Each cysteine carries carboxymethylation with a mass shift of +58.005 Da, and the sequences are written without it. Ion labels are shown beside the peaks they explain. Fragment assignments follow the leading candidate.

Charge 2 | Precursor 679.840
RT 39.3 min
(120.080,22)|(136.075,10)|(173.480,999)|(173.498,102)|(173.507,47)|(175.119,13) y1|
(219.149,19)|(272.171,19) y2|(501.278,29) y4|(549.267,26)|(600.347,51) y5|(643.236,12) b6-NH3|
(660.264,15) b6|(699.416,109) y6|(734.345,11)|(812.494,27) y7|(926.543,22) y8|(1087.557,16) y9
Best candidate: AAECNIVVTQPR (secure, 99%)
Formula: C56H95N17O20S
Calculated mass: 1357.6660 Da
Cleavages seen: 8 of 11
Order taken from the database: A1-E3, T9-Q10

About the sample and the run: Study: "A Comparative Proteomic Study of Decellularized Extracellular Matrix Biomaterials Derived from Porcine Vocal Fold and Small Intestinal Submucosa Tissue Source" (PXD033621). Sampled organism(s): Sus scrofa. Experimental condition: material: vocal fold; treatment: decellularized. enzyme=trypsin. Instrument = Orbitrap Fusion.